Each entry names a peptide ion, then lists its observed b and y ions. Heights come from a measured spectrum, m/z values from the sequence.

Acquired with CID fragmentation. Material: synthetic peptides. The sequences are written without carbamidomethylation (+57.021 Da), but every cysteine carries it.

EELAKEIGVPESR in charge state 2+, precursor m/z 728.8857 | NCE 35
259.0925   5.6 "b2+"
262.1510   24.6 "y2+"
322.6718   0.1 "y6++"
350.6792   0.1 "b6++"
372.1765   7.5 "b3+"
379.2138   0.5 "y7++"
391.1936   1.1 "y3+"
407.2213   1.0 "b7++"
443.2137   7.0 "b4+"
485.2662   0.6 "b9++"
488.2463   100.0 "y4+"
507.7826   13.0 "y9++"
533.7926   0.2 "b10++"
571.3086   5.1 "b5+"
587.3148   16.3 "y5+"
598.3139   7.4 "b11++"
599.8431   29.7 "y11++"
641.8299   0.2 "b12++"
644.3362   92.8 "y6+"
664.3644   15.7 "y12++"
700.3512   20.4 "b6+"
757.4203   75.0 "y7+"
813.4352   22.8 "b7+"
870.4567   5.0 "b8+"
886.4629   96.4 "y8+"
969.5251   33.9 "b9+"
1014.5579   32.0 "y9+"
1066.5779   0.8 "b10+"
1085.5950   13.9 "y10+"
1195.6205   9.9 "b11+"
1198.6790   2.1 "y11+"
1282.6525   1.2 "b12+"
1327.7216   0.1 "y12+"

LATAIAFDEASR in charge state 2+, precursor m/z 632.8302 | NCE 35
185.1284   1.0 "b2+"
262.1510   5.7 "y2+"
286.1761   4.5 "b3+"
333.1881   4.0 "y3+"
357.2133   14.5 "b4+"
398.1852   0.2 "y7++"
454.7273   2.4 "y8++"
462.2307   6.6 "y4+"
470.2973   24.3 "b5+"
490.2458   0.5 "y9++"
541.3344   41.4 "b6+"
576.2882   1.7 "y11++"
577.2576   20.8 "y5+"
688.4028   8.3 "b7+"
724.3260   59.3 "y6+"
795.3632   100.0 "y7+"
803.4298   4.7 "b8+"
908.4472   30.3 "y8+"
932.4724   3.0 "b9+"
979.4843   7.8 "y9+"
1003.5095   7.2 "b10+"
1080.5320   8.9 "y10+"
1090.5415   2.1 "b11+"
1151.5691   0.9 "y11+"

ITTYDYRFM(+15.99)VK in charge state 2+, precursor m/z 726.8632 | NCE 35
215.1390   4.0 "b2+"
246.1812   6.8 "y2+"
316.1867   1.7 "b3+"
393.2166   2.4 "y3+"
430.2284   9.9 "y6++"
457.2243   0.2 "b7++"
479.2500   2.7 "b4+"
487.7419   2.3 "y7++"
530.7585   1.3 "b8++"
540.2850   9.9 "y4+"
569.2735   19.9 "y8++"
594.2770   22.5 "b5+"
604.2762   4.1 "b9++"
619.7974   100.0 "y9++"
653.8105   4.2 "b10++"
670.3212   42.7 "y10++"
696.3862   27.1 "y5+"
757.3403   0.4 "b6+"
859.4495   74.6 "y6+"
913.4414   15.4 "b7+"
974.4764   29.7 "y7+"
1060.5098   8.3 "b8+"
1137.5398   18.0 "y8+"
1207.5452   21.0 "b9+"
1238.5874   30.8 "y9+"
1306.6136   24.4 "b10+"
1339.6351   2.7 "y10+"

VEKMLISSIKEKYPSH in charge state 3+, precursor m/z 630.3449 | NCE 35
229.1183   8.1 "b2+"
243.1088   5.7 "y2+"
252.1161   1.3 "y4++"
301.1725   1.0 "b5++"
316.1635   0.4 "y5++"
340.1616   19.2 "y3+"
357.2133   4.0 "b3+"
380.6848   2.4 "y6++"
401.2306   2.0 "b7++"
444.7323   9.3 "y7++"
444.7466   9.3 "b8++"
488.2537   20.3 "b4+"
501.2744   5.0 "y8++"
501.2886   5.0 "b9++"
503.2249   15.5 "y4+"
544.7904   11.5 "y9++"
565.3361   5.8 "b10++"
588.3064   21.0 "y10++"
601.3378   11.1 "b5+"
644.8484   18.0 "y11++"
693.9049   12.1 "b12++"
701.3904   53.9 "y12++"
714.4219   15.8 "b6+"
760.3624   29.3 "y6+"
766.9107   72.5 "y13++"
775.4365   21.1 "b13++"
801.4539   6.9 "b7+"
823.9630   62.5 "b14++"
830.9582   100.0 "y14++"
867.4789   82.0 "b15++"
888.4574   18.4 "y7+"
888.4859   18.4 "b8+"
895.4795   17.5 "y15++"
1001.5414   5.6 "y8+"
1001.5700   5.6 "b9+"
1088.5735   1.3 "y9+"
1129.6649   2.1 "b10+"
1175.6055   2.9 "y10+"
1258.7075   1.7 "b11+"
1288.6896   1.7 "y11+"
1386.8025   0.2 "b12+"
1401.7737   0.3 "y12+"
1532.8141   0.7 "y13+"
1549.8658   0.4 "b13+"

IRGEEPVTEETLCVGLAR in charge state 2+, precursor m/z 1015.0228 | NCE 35
327.2139   1.2 "b3+"
359.2401   0.6 "y3+"
416.2616   2.2 "y4+"
456.2565   10.9 "b4+"
506.2589   1.0 "b9++"
509.7711   0.3 "y9++"
515.3300   3.7 "y5+"
570.7802   1.8 "b10++"
574.2924   2.1 "y10++"
585.2991   27.2 "b5+"
621.3041   2.8 "b11++"
674.3505   1.0 "y12++"
675.3607   4.9 "y6+"
677.8461   0.9 "b12++"
682.3519   0.2 "b6+"
781.4203   5.3 "b7+"
787.3981   100.0 "y14++"
788.4447   9.5 "y7+"
807.3956   1.3 "b14++"
835.9064   1.8 "b15++"
880.4302   10.4 "y16++"
882.4680   5.2 "b8+"
889.4924   14.6 "y8+"
892.4484   3.4 "b16++"
927.9669   1.9 "b17++"
958.4807   3.9 "y17++"
1018.5350   1.8 "y9+"
1140.5531   10.5 "b10+"
1147.5776   5.3 "y10+"
1248.6252   11.7 "y11+"
1347.6937   2.9 "y12+"
1354.6849   5.7 "b12+"
1444.7465   46.1 "y13+"
1573.7891   5.8 "y14+"
1613.7839   4.7 "b14+"
1670.8054   1.8 "b15+"
1702.8317   0.4 "y15+"
1759.8531   11.1 "y16+"
1783.8895   0.9 "b16+"
1854.9266   6.0 "b17+"
1915.9542   0.3 "y17+"

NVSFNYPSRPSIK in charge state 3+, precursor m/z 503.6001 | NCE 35
147.1128   0.1 "y1+"
174.1181   0.1 "y3++"
214.1186   6.2 "b2+"
260.1969   0.2 "y2+"
301.1506   0.3 "b3+"
344.2110   0.1 "y6++"
347.2289   0.1 "y3+"
392.7374   0.5 "y7++"
444.2816   0.1 "y4+"
448.2191   0.1 "b4+"
474.2691   0.5 "y8++"
531.2905   0.9 "y9++"
533.2593   0.1 "b9++"
562.2620   0.1 "b5+"
600.3828   0.2 "y5+"
604.8248   3.3 "y10++"
625.3016   0.1 "b11++"
648.3408   100.0 "y11++"
681.8437   0.2 "b12++"
687.4148   0.1 "y6+"
697.8750   1.9 "y12++"
725.3253   0.1 "b6+"
784.4676   0.1 "y7+"
822.3781   0.1 "b7+"
909.4101   0.1 "b8+"
947.5309   0.1 "y8+"

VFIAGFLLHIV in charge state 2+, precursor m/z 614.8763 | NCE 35
231.1703   1.4 "y2+"
247.1441   0.6 "b2+"
360.2282   0.8 "b3+"
368.2292   1.2 "y3+"
371.2365   13.6 "y6++"
431.2653   2.7 "b4+"
435.2658   0.5 "y8++"
481.3133   1.3 "y4+"
488.2867   1.4 "b5+"
491.8078   2.7 "y9++"
499.7947   10.5 "b9++"
556.3368   100.0 "b10++"
565.3420   3.6 "y10++"
594.3973   2.7 "y5+"
635.3552   0.2 "b6+"
741.4658   1.0 "y6+"
798.4872   0.6 "y7+"
861.5233   0.5 "b8+"
869.5244   1.4 "y8+"
982.6084   1.3 "y9+"
998.5822   2.7 "b9+"
1111.6663   1.3 "b10+"
1129.6769   0.5 "y10+"

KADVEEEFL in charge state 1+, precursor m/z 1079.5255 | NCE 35
315.1663   0.5 "b3+"
408.2129   0.9 "y3+"
414.2347   3.6 "b4+"
537.2555   4.3 "y4+"
543.2773   10.0 "b5+"
666.2981   3.5 "y5+"
672.3199   16.7 "b6+"
765.3665   6.0 "y6+"
801.3625   47.2 "b7+"
880.3934   1.1 "y7+"
948.4309   100.0 "b8+"
951.4305   0.9 "y8+"

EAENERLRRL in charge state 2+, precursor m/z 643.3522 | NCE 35
288.2030   2.4 "y2+"
330.1296   0.3 "b3+"
357.2483   0.8 "y5++"
365.1617   1.2 "b6++"
421.7038   2.4 "b7++"
421.7696   2.4 "y6++"
444.1725   0.2 "b4+"
444.3041   0.2 "y3+"
478.7910   7.2 "y7++"
499.7543   4.6 "b8++"
543.3123   2.7 "y8++"
573.2151   0.7 "b5+"
577.8049   100.0 "b9++"
578.8309   57.9 "y9++"
713.4893   1.9 "y5+"
729.3162   0.2 "b6+"
842.4003   0.8 "b7+"
842.5319   0.8 "y6+"
956.5748   2.3 "y7+"
998.5014   2.2 "b8+"

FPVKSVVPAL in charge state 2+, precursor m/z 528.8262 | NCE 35
203.1390   2.0 "y2+"
245.1284   2.4 "b2+"
280.1656   0.1 "b5++"
300.1918   67.2 "y3+"
329.6998   0.1 "b6++"
344.1969   2.1 "b3+"
357.2314   0.1 "y7++"
379.2340   0.4 "b7++"
399.2602   5.8 "y4+"
406.7657   0.3 "y8++"
427.7604   8.5 "b8++"
455.2920   10.5 "y9++"
463.2789   35.2 "b9++"
472.2918   3.5 "b4+"
498.3286   0.5 "y5+"
559.3239   0.2 "b5+"
585.3607   0.6 "y6+"
658.3923   4.6 "b6+"
713.4556   3.7 "y7+"
757.4607   100.0 "b7+"
812.5240   6.4 "y8+"
854.5134   0.4 "b8+"
909.5768   0.8 "y9+"
925.5505   5.7 "b9+"

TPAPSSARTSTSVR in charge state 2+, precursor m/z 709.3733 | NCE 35
199.1077   3.4 "b2+"
270.1448   25.4 "b3+"
274.1874   10.2 "y2+"
361.2194   4.7 "y3+"
367.1976   2.4 "b4+"
403.7276   1.8 "y7++"
435.2274   0.6 "b9++"
439.2462   6.0 "y8++"
454.2296   4.3 "b5+"
462.2671   15.2 "y4+"
482.7621   12.7 "y9++"
529.2673   4.7 "b11++"
541.2617   7.2 "b6+"
549.2991   31.4 "y5+"
572.7833   7.9 "b12++"
574.8046   97.9 "y11++"
650.3468   75.5 "y6+"
658.8495   75.3 "y13++"
768.3999   18.0 "b8+"
806.4479   2.6 "y7+"
869.4476   9.4 "b9+"
877.4850   10.4 "y8+"
956.4796   17.3 "b10+"
964.5170   0.9 "y9+"
1051.5491   1.4 "y10+"
1057.5272   2.7 "b11+"
1144.5593   12.0 "b12+"
1148.6018   15.4 "y11+"
1219.6389   3.8 "y12+"
1243.6277   100.0 "b13+"

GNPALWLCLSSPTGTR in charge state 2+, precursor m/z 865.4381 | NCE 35
269.1244   0.3 "b3+"
276.1666   0.6 "y2+"
333.1881   2.1 "y3+"
340.1616   2.1 "b4+"
434.2358   1.5 "y4+"
453.2456   7.7 "b5+"
531.2885   59.2 "y5+"
546.2793   0.3 "y10++"
618.3206   100.0 "y6+"
639.3190   15.5 "y11++"
639.3250   15.5 "b6+"
695.8610   0.7 "y12++"
705.3526   37.7 "y7+"
731.3796   0.2 "y13++"
752.4090   19.6 "b7+"
779.9059   44.1 "y14++"
818.4366   16.7 "y8+"
836.9274   1.6 "y15++"
912.4396   11.3 "b8+"
978.4673   46.5 "y9+"
1025.5237   31.4 "b9+"
1091.5514   32.0 "y10+"
1112.5558   73.5 "b10+"
1199.5878   22.9 "b11+"
1277.6307   36.4 "y11+"
1296.6405   0.5 "b12+"
1390.7147   6.9 "y12+"
1397.6882   3.4 "b13+"
1454.7097   1.7 "b14+"
1461.7518   0.5 "y13+"
1555.7573   3.5 "b15+"
1558.8046   0.4 "y14+"